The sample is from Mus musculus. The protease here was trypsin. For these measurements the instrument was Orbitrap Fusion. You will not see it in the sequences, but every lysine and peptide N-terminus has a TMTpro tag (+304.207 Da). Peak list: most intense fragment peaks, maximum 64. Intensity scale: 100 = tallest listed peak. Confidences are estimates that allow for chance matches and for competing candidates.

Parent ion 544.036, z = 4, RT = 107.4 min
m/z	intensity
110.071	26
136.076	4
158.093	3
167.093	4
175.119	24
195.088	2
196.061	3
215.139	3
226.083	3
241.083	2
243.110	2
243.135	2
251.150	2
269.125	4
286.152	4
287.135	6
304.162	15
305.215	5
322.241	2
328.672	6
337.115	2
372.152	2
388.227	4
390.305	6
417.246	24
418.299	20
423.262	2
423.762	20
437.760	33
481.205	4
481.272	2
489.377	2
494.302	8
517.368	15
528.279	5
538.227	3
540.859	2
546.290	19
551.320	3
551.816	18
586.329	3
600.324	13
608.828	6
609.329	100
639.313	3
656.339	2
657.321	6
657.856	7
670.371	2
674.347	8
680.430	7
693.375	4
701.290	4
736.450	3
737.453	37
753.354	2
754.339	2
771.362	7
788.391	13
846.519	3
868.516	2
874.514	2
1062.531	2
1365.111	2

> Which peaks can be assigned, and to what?
m/z 175.119: y1 +R
m/z 304.162: y2 +E
m/z 417.246: y3 +I
m/z 546.290: y4 +E
m/z 674.347: y5 +Q
m/z 788.391: y6 +N
m/z 418.299: b1 +I
m/z 517.368: b2 +V
m/z 680.430: b3 +Y
m/z 737.453: b4 +G
m/z 874.514: b5 +H
m/z 437.760: b5++
m/z 494.302: b6++ +L
m/z 551.816: b7++ +D
m/z 609.329: b8++ +D
m/z 657.856: b9++ +P
m/z 693.375: b10++ +A
m/z 158.093: y1-NH3
m/z 286.152: y2-H2O
m/z 287.135: y2-NH3
m/z 528.279: y4-H2O
m/z 656.339: y5-H2O
m/z 657.321: y5-NH3
m/z 328.672: y5-H2O++
m/z 771.362: y6-NH3
m/z 600.324: b8-H2O++
m/z 390.305: a1
m/z 489.377: a2
m/z 846.519: a5
m/z 167.093: GH-CO internal
m/z 195.088: GH internal
m/z 215.139: EI-CO internal
m/z 243.110: NQ internal
m/z 243.135: EI internal
m/z 251.150: HL internal
m/z 372.152: NQE internal
m/z 481.205: HLDD internal
m/z 110.071: immonium H
m/z 136.076: immonium Y
m/z 305.215: whole tag

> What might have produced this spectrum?
IVYGHLDDPANQEIER (0.99)

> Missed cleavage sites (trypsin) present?
None.

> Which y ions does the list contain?
y1, y2, y3, y4, y5 and y6.

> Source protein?
Aconitate hydratase, mitochondrial (Aco2, Q99KI0), residues 69 to 84.

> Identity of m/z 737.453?
The signal at m/z 737.453 corresponds to b4, namely the first 4 residues (IVYG), charge 1+.